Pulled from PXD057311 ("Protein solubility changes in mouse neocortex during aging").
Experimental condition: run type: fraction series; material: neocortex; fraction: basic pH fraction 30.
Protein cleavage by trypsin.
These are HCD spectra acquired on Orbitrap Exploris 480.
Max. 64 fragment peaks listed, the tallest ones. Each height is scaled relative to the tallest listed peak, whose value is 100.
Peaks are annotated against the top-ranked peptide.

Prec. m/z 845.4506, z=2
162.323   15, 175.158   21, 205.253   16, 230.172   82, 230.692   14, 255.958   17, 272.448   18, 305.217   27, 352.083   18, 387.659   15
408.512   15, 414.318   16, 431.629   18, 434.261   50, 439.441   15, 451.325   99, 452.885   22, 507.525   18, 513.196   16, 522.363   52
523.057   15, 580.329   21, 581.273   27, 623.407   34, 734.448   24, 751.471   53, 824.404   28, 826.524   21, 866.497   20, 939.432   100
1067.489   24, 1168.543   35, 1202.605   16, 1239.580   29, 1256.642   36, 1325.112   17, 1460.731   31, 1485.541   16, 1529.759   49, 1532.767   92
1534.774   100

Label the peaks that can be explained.
305.217,cleaved tag
434.261,b1
451.325,y1
522.363,y2
580.329,a3
623.407,y3
734.448,y4-NH3
751.471,y4
824.404,b5
866.497,y5
939.432,b6
1067.489,b7
1168.543,b8
1239.580,b9
1256.642,y9

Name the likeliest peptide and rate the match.
* [+304.2071]-ESSSEDQTAK[+304.2071] (firm)

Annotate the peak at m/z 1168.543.
The identity of the m/z 1168.543 peak is b8: the first 8 residues (ESSSEDQT), charge 1+.